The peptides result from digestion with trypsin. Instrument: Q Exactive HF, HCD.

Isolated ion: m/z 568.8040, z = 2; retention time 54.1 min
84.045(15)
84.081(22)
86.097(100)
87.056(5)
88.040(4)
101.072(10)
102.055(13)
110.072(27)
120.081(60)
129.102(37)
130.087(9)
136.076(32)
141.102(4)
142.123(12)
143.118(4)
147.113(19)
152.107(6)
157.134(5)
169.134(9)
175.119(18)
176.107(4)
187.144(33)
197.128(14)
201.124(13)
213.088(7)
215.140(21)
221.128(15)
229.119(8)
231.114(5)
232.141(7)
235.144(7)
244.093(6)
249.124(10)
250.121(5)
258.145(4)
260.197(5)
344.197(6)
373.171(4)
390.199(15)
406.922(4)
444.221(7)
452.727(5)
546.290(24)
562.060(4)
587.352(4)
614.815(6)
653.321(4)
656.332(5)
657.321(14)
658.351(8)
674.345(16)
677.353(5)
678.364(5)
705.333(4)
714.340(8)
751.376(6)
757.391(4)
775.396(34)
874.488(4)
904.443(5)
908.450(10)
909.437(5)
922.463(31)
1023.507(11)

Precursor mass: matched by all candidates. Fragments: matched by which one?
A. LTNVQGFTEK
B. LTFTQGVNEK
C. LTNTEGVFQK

It is B, LTFTQGVNEK.

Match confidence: very high, 99%
Peak labels: 84.045 is E-H2O immonium, 84.081 is K-NH3 immonium, 86.097 is L/I immonium, 87.056 is N immonium, 101.072 is Q immonium, 102.055 is E immonium, 120.081 is F immonium, 129.102 is y1-H2O, 130.087 is y1-NH3, 147.113 is y1, 187.144 is a2, 197.128 is b2-H2O, 215.140 is b2, 221.128 is int(TF-CO), 231.114 is int(TF-H2O), 244.093 is int(NE), 249.124 is int(TF), 258.145 is y2-H2O, 344.197 is b3-H2O, 373.171 is y3-NH3, 390.199 is y3, 452.727 is y8-H2O²⁺, 546.290 is y5, 656.332 is y6-H2O, 657.321 is y6-NH3, 674.345 is y6, 757.391 is y7-H2O, 775.396 is y7, 904.443 is y8-H2O, 922.463 is y8, 1023.507 is y9